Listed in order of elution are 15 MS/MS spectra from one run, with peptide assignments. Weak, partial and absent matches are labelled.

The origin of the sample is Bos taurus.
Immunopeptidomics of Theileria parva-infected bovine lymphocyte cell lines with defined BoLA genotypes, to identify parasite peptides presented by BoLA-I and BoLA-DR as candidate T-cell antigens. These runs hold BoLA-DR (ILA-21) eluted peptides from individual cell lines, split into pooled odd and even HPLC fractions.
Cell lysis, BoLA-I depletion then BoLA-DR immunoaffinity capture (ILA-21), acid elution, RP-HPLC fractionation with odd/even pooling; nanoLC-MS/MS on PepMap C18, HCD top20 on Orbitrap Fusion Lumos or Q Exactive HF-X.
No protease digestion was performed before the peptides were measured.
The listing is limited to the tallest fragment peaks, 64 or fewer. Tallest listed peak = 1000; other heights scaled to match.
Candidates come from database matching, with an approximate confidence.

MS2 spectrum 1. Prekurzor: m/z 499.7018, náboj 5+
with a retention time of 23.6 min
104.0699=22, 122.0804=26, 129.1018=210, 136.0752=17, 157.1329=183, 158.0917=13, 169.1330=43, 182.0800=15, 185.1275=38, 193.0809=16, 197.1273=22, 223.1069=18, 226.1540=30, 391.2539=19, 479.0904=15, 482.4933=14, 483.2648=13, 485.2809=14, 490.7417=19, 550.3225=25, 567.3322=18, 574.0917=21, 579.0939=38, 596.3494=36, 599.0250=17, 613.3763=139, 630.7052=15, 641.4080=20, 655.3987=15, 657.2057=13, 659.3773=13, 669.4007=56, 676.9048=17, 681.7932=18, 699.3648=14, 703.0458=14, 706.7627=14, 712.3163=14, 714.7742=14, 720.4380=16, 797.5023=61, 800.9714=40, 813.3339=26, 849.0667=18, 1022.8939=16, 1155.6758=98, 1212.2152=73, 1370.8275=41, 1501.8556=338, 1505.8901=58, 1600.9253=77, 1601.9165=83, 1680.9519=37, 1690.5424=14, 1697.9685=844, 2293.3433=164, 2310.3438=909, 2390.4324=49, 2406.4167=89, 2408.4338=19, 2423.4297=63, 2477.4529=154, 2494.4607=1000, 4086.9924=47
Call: AILRSQKPVMVKRKPSRPTKSS
Reliability: 90%
Also possible: nothing close
Formula: C108H196N36O29S; Theoretical neutral mass: 2493.4690 Da; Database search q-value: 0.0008; Species: Bos taurus
Peak annotations:
parent 2494.4607
y20 2310.3438
y15 1697.9685
y13 1501.8556
a2 157.1329
y20²⁺ 1155.6758
y21-NH3 2406.4167
y14 isotope 1601.9165
y14 1600.9253
y21²⁺ 1212.2152
y21 2423.4297
b7 797.5023
b6 669.4007
int. PV-CO 169.1330
y12 1370.8275
y14²⁺ 800.9714
b2 185.1275
y15-NH3 1680.9519
int. KP 226.1540
int. PV 197.1273
a6 641.4080
y12-H2O²⁺ 676.9048
y2 193.0809
int. LRSQ 485.2809

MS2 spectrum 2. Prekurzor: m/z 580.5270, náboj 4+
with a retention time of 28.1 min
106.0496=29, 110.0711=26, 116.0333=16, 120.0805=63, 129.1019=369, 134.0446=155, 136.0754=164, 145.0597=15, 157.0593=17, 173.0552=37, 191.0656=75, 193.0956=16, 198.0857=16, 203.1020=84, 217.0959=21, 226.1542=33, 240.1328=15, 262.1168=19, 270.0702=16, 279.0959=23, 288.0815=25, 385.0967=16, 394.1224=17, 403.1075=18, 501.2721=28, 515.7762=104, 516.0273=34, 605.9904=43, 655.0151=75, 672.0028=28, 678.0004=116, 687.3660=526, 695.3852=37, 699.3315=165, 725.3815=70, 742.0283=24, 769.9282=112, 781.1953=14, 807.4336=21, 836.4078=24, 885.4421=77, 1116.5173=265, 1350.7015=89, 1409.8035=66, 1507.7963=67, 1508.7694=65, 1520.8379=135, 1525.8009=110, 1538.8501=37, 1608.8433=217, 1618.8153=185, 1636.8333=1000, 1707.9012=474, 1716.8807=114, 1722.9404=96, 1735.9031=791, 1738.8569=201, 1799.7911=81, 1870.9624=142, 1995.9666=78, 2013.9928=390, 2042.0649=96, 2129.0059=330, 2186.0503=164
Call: GVRTSPTGEKVTHTGQVYDDGD
Reliability: 90%
Also possible: nothing close
Formula: C96H151N29O38; Theoretical neutral mass: 2318.0775 Da; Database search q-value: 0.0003; Species: Bos taurus
Peak annotations:
b16 1636.8333
b17 1735.9031
a17 1707.9012
b19 2013.9928
a2 129.1019
b20 2129.0059
a16 1608.8433
b16-H2O 1618.8153
b21 2186.0503
Imm-Y 136.0754
y1 134.0446
b13 1350.7015
b19-H2O 1995.9666
b9 885.4421
y2 191.0656
b15 1508.7694
y2-H2O 173.0552
b19³⁺ 672.0028
b5 501.2721
Imm-H 110.0711
y3-H2O 288.0815
int. YD 279.0959
y4-H2O 403.1075
int. YDD 394.1224
y1-H2O 116.0333

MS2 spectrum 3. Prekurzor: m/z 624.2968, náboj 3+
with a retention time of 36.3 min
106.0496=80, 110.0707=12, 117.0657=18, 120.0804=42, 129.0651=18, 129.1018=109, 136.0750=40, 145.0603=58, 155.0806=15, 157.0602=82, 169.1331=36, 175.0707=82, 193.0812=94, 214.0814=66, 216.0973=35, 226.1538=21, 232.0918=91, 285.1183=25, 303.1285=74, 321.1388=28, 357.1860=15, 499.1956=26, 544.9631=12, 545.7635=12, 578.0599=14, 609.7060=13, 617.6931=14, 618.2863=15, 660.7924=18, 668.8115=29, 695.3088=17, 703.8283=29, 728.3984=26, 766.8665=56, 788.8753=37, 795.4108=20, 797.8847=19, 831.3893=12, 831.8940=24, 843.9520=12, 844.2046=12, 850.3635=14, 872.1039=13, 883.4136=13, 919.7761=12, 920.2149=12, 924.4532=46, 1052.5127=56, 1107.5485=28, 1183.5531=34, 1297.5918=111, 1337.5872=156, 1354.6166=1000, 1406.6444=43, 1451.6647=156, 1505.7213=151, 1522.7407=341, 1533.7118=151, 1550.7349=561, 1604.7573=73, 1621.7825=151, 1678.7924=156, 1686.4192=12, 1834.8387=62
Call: AERKFYEQMNGPVAGSS
Reliability: 99%
Also possible: nothing close
Formula: C80H123N23O27S; Theoretical neutral mass: 1869.8679 Da; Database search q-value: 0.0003; Species: Bos taurus
Peak annotations:
b11 1354.6166
b13 1550.7349
a13 1522.7407
b11-NH3 1337.5872
b15 1678.7924
b12 1451.6647
b14 1621.7825
b13-NH3 1533.7118
b10 1297.5918
y2 193.0812
y3-H2O 232.0918
y2-H2O 175.0707
y1 106.0496
y4-H2O 303.1285
b14-NH3 1604.7573
int. GS 145.0603
b13-H2O²⁺ 766.8665
b8 1052.5127
b7 924.4532
Imm-F 120.0804
Imm-Y 136.0750
int. AGS 216.0973
b9 1183.5531
b11-H2O²⁺ 668.8115
y4 321.1388
b6 795.4108
int. GS-CO 117.0657
int. AG 129.0651
parent-H2O³⁺ 618.2863
b3 357.1860
int. GP 155.0806
b16²⁺ 883.4136
b15-NH3²⁺ 831.3893

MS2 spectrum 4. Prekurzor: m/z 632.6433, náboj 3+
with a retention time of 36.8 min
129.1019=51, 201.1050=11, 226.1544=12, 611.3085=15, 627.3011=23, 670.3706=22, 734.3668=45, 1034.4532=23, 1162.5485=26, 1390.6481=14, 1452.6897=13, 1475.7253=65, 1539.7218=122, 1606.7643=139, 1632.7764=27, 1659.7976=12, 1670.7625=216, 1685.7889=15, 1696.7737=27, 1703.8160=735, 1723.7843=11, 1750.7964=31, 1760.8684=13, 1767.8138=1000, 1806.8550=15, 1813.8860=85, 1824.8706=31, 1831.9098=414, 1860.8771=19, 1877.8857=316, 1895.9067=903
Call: KPMSQMRMATPMLM(ox)RA
Reliability: 60%
Also possible: KPMSQMRMATPM(ox)LMRA, 30%
Positional isomers that this scan does not fully resolve.
Peak annotations, taking the likeliest candidate:
y15 1767.8138
parent 1895.9067
y15-CH4SO 1703.8160
y14 1670.7625
y14-CH4SO 1606.7643
y13 1539.7218
y13-CH4SO 1475.7253
y6 734.3668
y15-NH3 1750.7964
b10 1162.5485
y6-CH4SO 670.3706
b15 1806.8550
parent-CH4SO³⁺ 611.3085
b12 1390.6481
y12 1452.6897
b2 226.1544

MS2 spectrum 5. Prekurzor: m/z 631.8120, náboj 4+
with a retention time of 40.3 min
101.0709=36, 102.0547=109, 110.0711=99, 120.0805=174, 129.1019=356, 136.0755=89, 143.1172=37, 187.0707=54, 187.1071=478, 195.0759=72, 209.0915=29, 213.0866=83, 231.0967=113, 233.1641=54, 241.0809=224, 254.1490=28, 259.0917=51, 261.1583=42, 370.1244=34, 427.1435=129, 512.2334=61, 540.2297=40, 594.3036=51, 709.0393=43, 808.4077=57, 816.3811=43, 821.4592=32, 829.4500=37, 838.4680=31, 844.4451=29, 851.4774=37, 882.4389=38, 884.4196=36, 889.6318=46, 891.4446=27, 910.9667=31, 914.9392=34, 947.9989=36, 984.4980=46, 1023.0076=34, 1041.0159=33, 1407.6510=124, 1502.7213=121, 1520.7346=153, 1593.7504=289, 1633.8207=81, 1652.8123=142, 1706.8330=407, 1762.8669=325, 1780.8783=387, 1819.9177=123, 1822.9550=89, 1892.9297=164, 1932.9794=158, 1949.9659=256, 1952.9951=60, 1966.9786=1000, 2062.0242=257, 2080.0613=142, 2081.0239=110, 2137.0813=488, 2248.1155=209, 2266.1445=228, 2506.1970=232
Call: EEEGIFILHGNRGVYHDDKQPA
Reliability: 90%
Also possible: nothing close
Formula: C111H166N32O36; Theoretical neutral mass: 2523.2142 Da; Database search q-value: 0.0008; Species: Bos taurus
Peak annotations:
y19 2137.0813
y2 187.1071
y15 1706.8330
y14 1593.7504
y17-NH3 1949.9659
y20 2266.1445
b2-H2O 241.0809
y20-H2O 2248.1155
Imm-F 120.0805
y18 2080.0613
b4-H2O 427.1435
y16 1819.9177
a2 231.0967
a1 102.0547
Imm-H 110.0711
Imm-Y 136.0755
int. EG 187.0707
int. IF-CO 233.1641
b2 259.0917
int. IF 261.1583
b5-H2O 540.2297
Imm-Q 101.0709
b3-H2O 370.1244

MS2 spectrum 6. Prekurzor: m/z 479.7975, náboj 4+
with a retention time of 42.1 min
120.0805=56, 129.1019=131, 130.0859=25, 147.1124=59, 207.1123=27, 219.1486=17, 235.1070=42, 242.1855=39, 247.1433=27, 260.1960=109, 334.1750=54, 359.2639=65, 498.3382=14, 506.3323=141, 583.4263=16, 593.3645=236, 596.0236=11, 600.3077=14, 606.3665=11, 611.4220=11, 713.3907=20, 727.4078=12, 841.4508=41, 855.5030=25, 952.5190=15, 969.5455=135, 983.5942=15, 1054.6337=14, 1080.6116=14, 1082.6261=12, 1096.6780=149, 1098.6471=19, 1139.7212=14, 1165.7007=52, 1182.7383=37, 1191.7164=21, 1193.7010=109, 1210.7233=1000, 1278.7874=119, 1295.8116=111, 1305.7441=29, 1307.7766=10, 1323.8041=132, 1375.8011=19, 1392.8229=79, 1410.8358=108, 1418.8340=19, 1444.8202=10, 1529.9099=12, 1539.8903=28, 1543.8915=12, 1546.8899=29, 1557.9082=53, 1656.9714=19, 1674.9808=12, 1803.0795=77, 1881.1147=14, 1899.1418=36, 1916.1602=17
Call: LKKQILRTDNISFVLK
Reliability: 99%
Also possible: nothing close
Formula: C88H154N24O23; Theoretical neutral mass: 1915.1619 Da; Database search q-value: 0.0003; Species: Bos taurus
Peak annotations:
b10 1210.7233
y5 593.3645
b9 1096.6780
y4 506.3323
b11 1323.8041
y1-H2O 129.1019
a11 1295.8116
b10-NH3 1193.7010
y2 260.1960
b12 1410.8358
b12-H2O 1392.8229
y15 1803.0795
y3 359.2639
y1 147.1124
Imm-F 120.0805
int. SFV 334.1750
b13 1557.9082
int. SF 235.1070
b2 242.1855
y11 1305.7441
y13 1546.8899
b13-H2O 1539.8903
int. FV 247.1433
int. SF-CO 207.1123
y1-NH3 130.0859
y12 1418.8340
b14 1656.9714
int. FV-CO 219.1486
parent 1916.1602
a5 583.4263
b4 498.3382
y14 1674.9808
a13 1529.9099
b5 611.4220

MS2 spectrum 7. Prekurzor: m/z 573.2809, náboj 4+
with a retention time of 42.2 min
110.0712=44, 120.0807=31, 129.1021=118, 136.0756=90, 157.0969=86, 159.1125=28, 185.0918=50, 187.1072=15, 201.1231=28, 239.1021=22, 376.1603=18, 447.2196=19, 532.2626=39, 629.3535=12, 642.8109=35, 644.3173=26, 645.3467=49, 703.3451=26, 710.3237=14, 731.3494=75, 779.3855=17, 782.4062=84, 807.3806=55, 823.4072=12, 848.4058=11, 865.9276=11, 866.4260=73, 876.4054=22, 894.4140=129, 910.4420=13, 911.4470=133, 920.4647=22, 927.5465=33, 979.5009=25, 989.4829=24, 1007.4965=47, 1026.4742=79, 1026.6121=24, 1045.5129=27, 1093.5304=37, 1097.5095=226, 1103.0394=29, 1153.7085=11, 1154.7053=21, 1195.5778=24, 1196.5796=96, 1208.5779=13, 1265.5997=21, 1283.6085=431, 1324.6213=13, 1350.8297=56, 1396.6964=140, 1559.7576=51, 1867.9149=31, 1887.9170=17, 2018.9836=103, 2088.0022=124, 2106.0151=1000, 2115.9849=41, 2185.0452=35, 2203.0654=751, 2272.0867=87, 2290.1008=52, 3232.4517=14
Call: SPSMRATYLSVADEHLRHYG
Reliability: 99%
Also possible: nothing close
Formula: C99H152N30O31S; Theoretical neutral mass: 2289.0960 Da; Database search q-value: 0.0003; Species: Bos taurus
Peak annotations:
y18 2106.0151
y19 2203.0654
y11 1283.6085
y9 1097.5095
y12 1396.6964
y7 911.4470
b8 894.4140
y18-H2O 2088.0022
y17 2018.9836
y10 1196.5796
Imm-Y 136.0756
a2 157.0969
y6 782.4062
y8 1026.4742
b7 731.3494
y15²⁺ 866.4260
parent 2290.1008
y13 1559.7576
b2 185.0918
y5 645.3467
b9 1007.4965
Imm-H 110.0712
y4 532.2626
y19-NH3²⁺ 1093.5304
y19-H2O 2185.0452
int. LS 201.1231
int. SV-CO 159.1125
int. PSMRAT 644.3173
a9 979.5009
b9-H2O 989.4829
y2 239.1021
b8-H2O 876.4054
y11-H2O 1265.5997
y7-H2O²⁺ 447.2196
y3 376.1603
int. SV 187.1072

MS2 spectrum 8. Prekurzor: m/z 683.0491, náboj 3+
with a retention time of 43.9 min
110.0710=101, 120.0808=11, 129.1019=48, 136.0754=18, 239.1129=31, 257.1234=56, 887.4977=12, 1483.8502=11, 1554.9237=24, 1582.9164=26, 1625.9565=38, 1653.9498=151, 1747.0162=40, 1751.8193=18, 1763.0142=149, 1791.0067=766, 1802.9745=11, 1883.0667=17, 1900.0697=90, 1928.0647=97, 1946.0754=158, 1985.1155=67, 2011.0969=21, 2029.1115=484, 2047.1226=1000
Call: NLQIFRRLSNLQVAHHT
Reliability: 90%
Also possible: nothing close
Formula: C90H147N31O24; Theoretical neutral mass: 2046.1235 Da; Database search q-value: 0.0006; Species: Bos taurus
Peak annotations:
parent 2047.1226
b15 1791.0067
b14 1653.9498
a15 1763.0142
Imm-H 110.0710
b16 1928.0647
a16 1900.0697
y2 257.1234
a14 1625.9565
y2-H2O 239.1129
b13 1582.9164
a13 1554.9237
b15-NH3²⁺ 887.4977
Imm-F 120.0808
b12 1483.8502
y15-NH3 1802.9745

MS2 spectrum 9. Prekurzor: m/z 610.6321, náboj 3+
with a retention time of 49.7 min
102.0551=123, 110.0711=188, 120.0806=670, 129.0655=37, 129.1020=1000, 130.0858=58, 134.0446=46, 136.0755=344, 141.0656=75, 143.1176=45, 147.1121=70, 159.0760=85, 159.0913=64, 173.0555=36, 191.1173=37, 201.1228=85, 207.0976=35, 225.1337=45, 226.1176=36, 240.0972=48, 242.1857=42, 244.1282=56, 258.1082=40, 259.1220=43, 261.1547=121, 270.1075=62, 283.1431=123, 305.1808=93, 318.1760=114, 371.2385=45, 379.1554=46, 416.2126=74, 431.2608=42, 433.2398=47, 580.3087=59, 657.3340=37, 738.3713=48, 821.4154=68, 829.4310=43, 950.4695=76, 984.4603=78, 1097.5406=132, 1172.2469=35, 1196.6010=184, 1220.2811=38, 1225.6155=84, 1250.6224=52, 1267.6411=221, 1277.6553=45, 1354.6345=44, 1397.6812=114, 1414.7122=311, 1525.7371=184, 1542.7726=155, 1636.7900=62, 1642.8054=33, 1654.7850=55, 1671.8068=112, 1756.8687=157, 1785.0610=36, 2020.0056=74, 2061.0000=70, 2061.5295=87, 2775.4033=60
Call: GTEQFASMRDLYIKNG
Reliability: 90%
Also possible: nothing close
Formula: C79H124N22O26S; Theoretical neutral mass: 1828.8778 Da; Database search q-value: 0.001
Peak annotations:
Imm-F 120.0806
Imm-Y 136.0755
y12 1414.7122
y11 1267.6411
y10 1196.6010
y13-NH3 1525.7371
y13 1542.7726
Imm-E 102.0551
y12-NH3 1397.6812
y3 318.1760
y14 1671.8068
b2 159.0760
b2-H2O 141.0656
b3-H2O 270.1075
y14-NH3 1654.7850
y11-NH3 1250.6224
int. EQ-H2O 240.0972
int. IK 242.1857
y4 431.2608
int. EQ 258.1082
y2-NH3 173.0555

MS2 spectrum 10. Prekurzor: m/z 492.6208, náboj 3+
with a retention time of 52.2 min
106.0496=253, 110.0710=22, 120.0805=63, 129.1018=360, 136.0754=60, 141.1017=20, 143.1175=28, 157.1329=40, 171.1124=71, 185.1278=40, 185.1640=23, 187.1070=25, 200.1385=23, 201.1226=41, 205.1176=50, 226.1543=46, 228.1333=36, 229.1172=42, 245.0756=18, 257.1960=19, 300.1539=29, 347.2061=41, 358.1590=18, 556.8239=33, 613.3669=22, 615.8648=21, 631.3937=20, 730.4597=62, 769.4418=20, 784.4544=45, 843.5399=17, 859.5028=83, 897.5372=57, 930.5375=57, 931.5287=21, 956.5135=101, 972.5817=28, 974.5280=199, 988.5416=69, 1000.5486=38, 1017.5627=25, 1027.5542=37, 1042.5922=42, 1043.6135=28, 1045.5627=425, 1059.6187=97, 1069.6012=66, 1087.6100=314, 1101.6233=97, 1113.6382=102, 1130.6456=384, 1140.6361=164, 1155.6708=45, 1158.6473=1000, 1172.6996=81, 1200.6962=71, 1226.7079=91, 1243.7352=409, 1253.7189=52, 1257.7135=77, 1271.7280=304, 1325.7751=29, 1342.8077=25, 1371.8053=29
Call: IGGFKKVEDLALVS
Reliability: 99%
Also possible: nothing close
Formula: C68H114N16O20; Theoretical neutral mass: 1474.8395 Da; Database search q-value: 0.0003; Species: Bos taurus
Peak annotations:
b11 1158.6473
a12 1243.7352
b10 1087.6100
b12 1271.7280
y1 106.0496
b9 974.5280
b11-H2O 1140.6361
b9-H2O 956.5135
a10 1059.6187
b8 859.5028
b2 171.1124
b10-H2O 1069.6012
Imm-F 120.0805
b7 730.4597
b12-H2O 1253.7189
y2 205.1176
int. VE 229.1172
int. VE-CO 201.1226
int. LA 185.1278
int. LA-CO 157.1329
b3 228.1333
int. DLA 300.1539
a2 143.1175
y2-H2O 187.1070
a3 200.1385
b6 631.3937
int. KK 257.1960
int. ED 245.0756
int. EDL 358.1590

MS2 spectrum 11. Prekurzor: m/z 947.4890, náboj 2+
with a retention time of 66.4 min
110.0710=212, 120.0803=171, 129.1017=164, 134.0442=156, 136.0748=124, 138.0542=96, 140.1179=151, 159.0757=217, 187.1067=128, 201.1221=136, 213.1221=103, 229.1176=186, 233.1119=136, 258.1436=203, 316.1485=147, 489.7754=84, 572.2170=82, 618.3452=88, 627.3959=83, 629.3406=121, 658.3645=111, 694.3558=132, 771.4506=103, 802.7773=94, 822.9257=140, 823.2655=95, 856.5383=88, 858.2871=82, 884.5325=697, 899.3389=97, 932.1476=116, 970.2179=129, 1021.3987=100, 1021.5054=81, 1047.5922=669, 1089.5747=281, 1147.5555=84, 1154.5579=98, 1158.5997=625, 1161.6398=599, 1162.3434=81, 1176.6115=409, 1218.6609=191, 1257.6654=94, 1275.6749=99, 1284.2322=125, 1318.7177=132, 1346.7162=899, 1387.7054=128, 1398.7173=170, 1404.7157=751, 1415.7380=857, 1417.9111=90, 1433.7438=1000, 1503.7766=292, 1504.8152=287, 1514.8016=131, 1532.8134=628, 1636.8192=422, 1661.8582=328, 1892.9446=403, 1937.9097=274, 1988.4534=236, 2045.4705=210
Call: SAVPFRILYNGQSVEVD
Reliability: 99%
Also possible: nothing close
Formula: C85H132N22O27; Theoretical neutral mass: 1892.9632 Da; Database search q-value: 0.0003; Species: Bos taurus
Peak annotations:
b13 1433.7438
b12 1346.7162
b13-H2O 1415.7380
b8 884.5325
b9 1047.5922
b14 1532.8134
b10 1161.6398
y14 1636.8192
b15 1661.8582
a14 1504.8152
b2 159.0757
b3 258.1436
b11 1218.6609
int. VE 229.1176
Imm-F 120.0803
y1 134.0442
int. SVE 316.1485
b15-NH3²⁺ 822.9257
int. VE-CO 201.1221
y2 233.1119
a12 1318.7177
b14-H2O 1514.8016
int. SV 187.1067
Imm-Y 136.0748
b6 658.3645
b7 771.4506
a8 856.5383
int. PFRIL 627.3959

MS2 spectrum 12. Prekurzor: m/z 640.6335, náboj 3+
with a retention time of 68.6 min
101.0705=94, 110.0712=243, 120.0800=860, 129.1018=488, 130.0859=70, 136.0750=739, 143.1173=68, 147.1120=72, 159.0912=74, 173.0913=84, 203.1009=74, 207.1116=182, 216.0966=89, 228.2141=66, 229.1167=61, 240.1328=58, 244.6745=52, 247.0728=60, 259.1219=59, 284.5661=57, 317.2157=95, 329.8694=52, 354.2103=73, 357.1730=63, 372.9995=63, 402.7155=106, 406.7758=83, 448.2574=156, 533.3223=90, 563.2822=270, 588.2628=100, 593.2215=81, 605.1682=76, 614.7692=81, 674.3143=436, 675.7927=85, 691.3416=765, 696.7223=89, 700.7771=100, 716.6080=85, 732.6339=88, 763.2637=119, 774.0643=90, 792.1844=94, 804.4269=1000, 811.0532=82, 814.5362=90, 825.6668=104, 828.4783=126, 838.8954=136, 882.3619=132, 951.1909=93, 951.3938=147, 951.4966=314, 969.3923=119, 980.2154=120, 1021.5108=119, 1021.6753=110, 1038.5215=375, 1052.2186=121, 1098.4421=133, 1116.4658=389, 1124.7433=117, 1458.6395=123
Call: TNEKDMYSFLQDMGLK
Reliability: 99%
Also possible: nothing close
Formula: C83H130N20O28S2; Theoretical neutral mass: 1918.8805 Da; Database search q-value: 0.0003; Species: Bos taurus
Peak annotations:
y7 804.4269
Imm-F 120.0800
y6 691.3416
Imm-Y 136.0750
y1-H2O 129.1018
y6-NH3 674.3143
b9 1116.4658
y9 1038.5215
y8 951.4966
y5 563.2822
y4 448.2574
b9-H2O 1098.4421
b7 882.3619
b8 969.3923
y7²⁺ 402.7155
b5 588.2628
y3 317.2157
Imm-Q 101.0705
b2 216.0966
y1 147.1120
y1-NH3 130.0859
int. LQD 357.1730
int. DM 247.0728

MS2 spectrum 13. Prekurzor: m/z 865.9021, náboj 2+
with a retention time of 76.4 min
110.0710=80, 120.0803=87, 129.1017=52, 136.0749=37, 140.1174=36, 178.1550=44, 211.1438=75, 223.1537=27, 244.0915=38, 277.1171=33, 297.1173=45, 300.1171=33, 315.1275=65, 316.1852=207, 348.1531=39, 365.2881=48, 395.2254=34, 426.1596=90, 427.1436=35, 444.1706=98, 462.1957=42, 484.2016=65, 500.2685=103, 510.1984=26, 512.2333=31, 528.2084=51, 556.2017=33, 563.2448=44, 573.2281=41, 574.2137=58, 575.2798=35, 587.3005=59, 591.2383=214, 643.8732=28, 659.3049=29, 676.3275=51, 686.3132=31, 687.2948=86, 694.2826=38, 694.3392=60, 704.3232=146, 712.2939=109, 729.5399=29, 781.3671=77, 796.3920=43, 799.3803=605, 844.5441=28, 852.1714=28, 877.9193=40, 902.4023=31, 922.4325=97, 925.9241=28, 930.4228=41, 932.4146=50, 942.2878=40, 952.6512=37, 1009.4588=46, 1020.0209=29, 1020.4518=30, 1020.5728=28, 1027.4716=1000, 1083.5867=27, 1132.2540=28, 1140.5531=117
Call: ENAEFIPMPDSPSPLS
Reliability: 99%
Also possible: nothing close
Formula: C76H115N17O27S; Theoretical neutral mass: 1729.7869 Da; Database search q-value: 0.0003; Species: Bos taurus
Peak annotations:
y10 1027.4716
y8 799.3803
b5 591.2383
y3 316.1852
b6 704.3232
y11 1140.5531
y5 500.2685
b4 444.1706
b4-H2O 426.1596
Imm-F 120.0803
b6-NH3 687.2948
y8-H2O 781.3671
int. IP 211.1438
int. PDSPS 484.2016
b3 315.1275
y6 587.3005
b5-NH3 574.2137
a6 676.3275
int. PMPDS 528.2084
b8 932.4146
y10-H2O 1009.4588
b3-H2O 297.1173
a5 563.2448
int. NAEF 462.1957
y9 930.4228
b5-H2O 573.2281
int. AEF 348.1531
b2 244.0915
b4-NH3 427.1436
int. PSPL 395.2254
int. PDS 300.1171
int. EF 277.1171
b6-H2O 686.3132

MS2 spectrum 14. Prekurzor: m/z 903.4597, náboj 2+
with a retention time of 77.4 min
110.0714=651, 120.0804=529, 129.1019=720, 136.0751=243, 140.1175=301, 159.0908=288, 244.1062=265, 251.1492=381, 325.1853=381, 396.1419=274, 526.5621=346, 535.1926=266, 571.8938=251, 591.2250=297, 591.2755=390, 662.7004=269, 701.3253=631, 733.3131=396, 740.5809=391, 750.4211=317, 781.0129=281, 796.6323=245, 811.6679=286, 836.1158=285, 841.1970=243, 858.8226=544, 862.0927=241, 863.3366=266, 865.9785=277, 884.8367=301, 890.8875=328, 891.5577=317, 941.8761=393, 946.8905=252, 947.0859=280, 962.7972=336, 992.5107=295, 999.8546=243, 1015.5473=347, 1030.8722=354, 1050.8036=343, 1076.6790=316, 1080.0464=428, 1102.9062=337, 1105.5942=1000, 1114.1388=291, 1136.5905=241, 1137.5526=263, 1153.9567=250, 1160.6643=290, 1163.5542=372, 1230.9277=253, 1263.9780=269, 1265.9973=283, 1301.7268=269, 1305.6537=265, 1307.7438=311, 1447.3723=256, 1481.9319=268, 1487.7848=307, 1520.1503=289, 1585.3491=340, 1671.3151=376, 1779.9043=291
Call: KEYLMVVEIPVQGWD
Reliability: 60%
Also possible: nothing close
Peak annotations:
b9 1105.5942
y6 701.3253
b8 992.5107
Imm-W 159.0908
b11 1301.7268
Imm-Y 136.0751

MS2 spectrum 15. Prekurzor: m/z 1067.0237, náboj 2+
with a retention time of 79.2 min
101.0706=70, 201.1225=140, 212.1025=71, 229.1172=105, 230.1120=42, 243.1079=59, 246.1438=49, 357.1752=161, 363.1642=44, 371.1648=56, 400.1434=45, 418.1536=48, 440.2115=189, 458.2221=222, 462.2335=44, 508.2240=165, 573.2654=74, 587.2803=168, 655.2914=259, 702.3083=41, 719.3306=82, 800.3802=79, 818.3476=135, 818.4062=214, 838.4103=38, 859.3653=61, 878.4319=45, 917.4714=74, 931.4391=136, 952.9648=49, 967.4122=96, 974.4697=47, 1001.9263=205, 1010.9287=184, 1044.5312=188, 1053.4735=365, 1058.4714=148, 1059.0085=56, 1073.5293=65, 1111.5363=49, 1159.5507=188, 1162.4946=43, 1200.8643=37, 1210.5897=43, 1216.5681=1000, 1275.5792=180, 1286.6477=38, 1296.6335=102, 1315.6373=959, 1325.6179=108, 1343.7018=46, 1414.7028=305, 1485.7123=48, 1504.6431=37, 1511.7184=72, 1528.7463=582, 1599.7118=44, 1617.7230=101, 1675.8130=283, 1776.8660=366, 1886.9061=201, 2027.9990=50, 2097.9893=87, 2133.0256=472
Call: DIQTFNVVGDLLYFHQHS
Reliability: 99%
Also possible: nothing close
Formula: C98H141N25O29; Theoretical neutral mass: 2132.0327 Da; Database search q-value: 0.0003
Peak annotations:
y10 1216.5681
y11 1315.6373
y13 1528.7463
parent 2133.0256
y15 1776.8660
y12 1414.7028
y14 1675.8130
y5 655.2914
b4 458.2221
b7 818.4062
y16-H2O 1886.9061
b4-H2O 440.2115
y9 1159.5507
b5-H2O 587.2803
y4 508.2240
b3 357.1752
a2 201.1225
y7 931.4391
y6 818.3476
b2 229.1172
b6 719.3306
b8 917.4714
y13-NH3 1511.7184
int. QT-H2O 212.1025
Imm-Q 101.0706
y2 243.1079
y3 371.1648
b17 2027.9990
y16²⁺ 952.9648
int. TFN 363.1642
int. TFNV 462.2335
int. QT 230.1120
b6-NH3 702.3083
y14²⁺ 838.4103